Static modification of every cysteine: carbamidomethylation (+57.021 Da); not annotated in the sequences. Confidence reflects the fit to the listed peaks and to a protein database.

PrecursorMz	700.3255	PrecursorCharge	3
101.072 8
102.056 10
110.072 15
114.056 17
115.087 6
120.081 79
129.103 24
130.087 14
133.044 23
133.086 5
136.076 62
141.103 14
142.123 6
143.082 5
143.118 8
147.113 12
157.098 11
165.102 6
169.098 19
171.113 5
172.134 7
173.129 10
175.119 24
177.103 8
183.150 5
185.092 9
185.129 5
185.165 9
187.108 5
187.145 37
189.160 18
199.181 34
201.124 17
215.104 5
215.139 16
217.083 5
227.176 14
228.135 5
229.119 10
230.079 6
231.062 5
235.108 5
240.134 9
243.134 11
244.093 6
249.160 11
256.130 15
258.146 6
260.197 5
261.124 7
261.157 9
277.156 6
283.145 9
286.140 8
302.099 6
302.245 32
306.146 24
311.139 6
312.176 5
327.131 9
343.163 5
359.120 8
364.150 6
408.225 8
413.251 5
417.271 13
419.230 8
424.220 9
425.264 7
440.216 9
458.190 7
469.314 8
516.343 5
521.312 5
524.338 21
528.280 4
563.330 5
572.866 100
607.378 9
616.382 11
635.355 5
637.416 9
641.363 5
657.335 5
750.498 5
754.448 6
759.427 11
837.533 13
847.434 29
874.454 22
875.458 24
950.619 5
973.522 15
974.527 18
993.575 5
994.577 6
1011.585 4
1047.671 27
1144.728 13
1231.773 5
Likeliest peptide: AAYIYFTDFCPDNLFNK (0.99)
Modifications: only the fixed ones
Formula: C99H135N21O28S
Calculated monoisotopic mass: 2097.9506 Da
Bond coverage: 9 of 16
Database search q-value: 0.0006
From protein: Syntaxin-binding protein 3 (STXBP3, O00186)
Location: 105-121
Interpreted peaks: 115.09 a2 | 120.08 imm. F | 129.10 y1-H2O | 130.09 y1-NH3 | 133.04 imm. C(cam) | 136.08 imm. Y | 143.08 b2 | 147.11 y1 | 261.16 y2 | 306.15 b3 | 327.13 internal-PDN | 343.16 internal-DNL | 364.15 internal-FTD | 408.23 y3 | 419.23 b4 | 424.22 y7++ | 440.22 internal-PDNL | 521.31 y4 | 635.36 y5 | 847.43 y7

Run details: Taxonomy: Homo sapiens. The sample: strain: U2OS; material: cells; treatment: MG132 (proteasome inhibitor); dose: 10 µM; time: 4 h; medium: DMEM with 10% fetal bovine serum; extract: diGly (K-ε-GG) antibody enrichment; fraction: pool P2. Proteins were cut into peptides with trypsin. Instrument: Q Exactive; fragmentation: HCD.